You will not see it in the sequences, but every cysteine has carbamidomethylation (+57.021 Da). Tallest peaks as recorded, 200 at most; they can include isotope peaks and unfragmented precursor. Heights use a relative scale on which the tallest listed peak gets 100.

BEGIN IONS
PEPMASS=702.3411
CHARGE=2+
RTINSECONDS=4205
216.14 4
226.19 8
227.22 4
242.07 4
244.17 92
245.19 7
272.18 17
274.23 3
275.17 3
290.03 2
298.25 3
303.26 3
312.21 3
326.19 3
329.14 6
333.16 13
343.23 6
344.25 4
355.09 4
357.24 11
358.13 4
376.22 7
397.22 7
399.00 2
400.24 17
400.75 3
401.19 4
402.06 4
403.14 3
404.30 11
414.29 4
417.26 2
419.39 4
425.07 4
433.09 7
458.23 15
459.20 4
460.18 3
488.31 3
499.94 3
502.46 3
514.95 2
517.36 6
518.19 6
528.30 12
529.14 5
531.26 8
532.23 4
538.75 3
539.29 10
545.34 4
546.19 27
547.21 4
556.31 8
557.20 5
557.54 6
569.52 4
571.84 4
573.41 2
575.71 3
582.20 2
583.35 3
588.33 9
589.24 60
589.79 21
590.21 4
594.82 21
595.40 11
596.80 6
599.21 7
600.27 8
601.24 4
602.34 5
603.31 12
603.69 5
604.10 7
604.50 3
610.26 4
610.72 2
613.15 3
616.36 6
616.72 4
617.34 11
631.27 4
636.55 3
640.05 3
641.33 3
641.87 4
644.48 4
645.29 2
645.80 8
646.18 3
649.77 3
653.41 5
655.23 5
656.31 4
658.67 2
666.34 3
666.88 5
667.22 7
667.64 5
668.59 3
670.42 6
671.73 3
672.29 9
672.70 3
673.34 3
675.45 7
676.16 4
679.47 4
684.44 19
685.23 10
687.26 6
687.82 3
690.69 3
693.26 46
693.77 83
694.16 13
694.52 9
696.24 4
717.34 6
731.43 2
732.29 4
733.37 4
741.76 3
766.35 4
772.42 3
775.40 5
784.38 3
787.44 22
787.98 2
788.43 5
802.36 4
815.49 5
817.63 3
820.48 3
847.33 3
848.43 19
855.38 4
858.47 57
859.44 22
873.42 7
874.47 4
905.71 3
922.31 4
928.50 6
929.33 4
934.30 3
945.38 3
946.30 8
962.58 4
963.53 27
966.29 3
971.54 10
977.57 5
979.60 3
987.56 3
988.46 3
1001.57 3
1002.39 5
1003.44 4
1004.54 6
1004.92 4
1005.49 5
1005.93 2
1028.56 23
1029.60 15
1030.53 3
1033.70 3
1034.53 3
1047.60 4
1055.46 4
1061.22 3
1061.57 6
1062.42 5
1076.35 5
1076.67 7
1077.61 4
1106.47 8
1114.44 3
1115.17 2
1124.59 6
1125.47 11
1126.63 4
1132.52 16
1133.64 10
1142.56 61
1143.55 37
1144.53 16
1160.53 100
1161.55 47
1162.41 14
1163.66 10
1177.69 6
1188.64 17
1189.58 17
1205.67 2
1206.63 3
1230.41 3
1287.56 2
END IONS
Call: NTCGLADDVTIPK - confident, 99%
Theoretical neutral mass: 1402.6762 Da; Mass error: -6.1 ppm; Share of listed intensity explained: 48%; Source protein: Cathepsin X (AB1Y20_023508, A0AB34JGK4); Residues: 352-364; Residues whose order the peaks leave open: N1-T2, P12-K13
Assignments: b2+ 216.14, y2-H2O+ 226.19, y2+ 244.17, y3+ 357.24, b3+ 376.22, b4+ 433.09, y4+ 458.23, y4+ 13C 459.20, b5-H2O+ 528.30, y5-H2O+ 539.29, b5+ 546.19, b5+ 13C 547.21, a6+ 589.24, y11++ 594.82, b6-NH3+ 600.27, b6-NH3+ 13C 601.24, b6+ 617.34, y6+ 672.29, prec-H2O++ 693.77, b7+ 732.29, y7+ 787.44, b8+ 847.33, y8+ 858.47, y8+ 13C 859.44, b9+ 946.30, y9+ 971.54, y10+ 1028.56, y10+ 13C 1029.60, a11+ 1132.52, b11-H2O+ 1142.56, b11-H2O+ 13C 1143.55, b11+ 1160.53, b11+ 13C 1161.55, y11+ 1188.64

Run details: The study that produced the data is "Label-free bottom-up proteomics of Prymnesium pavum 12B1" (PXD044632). Material from Prymnesium parvum was analysed. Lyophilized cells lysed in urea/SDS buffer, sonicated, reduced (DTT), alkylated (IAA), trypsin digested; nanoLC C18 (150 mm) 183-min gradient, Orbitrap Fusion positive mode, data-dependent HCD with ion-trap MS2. Digestion was done with trypsin. Acquisition details: instrument Orbitrap Fusion, fragmentation CID. MS2 resolution: low (0.5 m/z tolerance).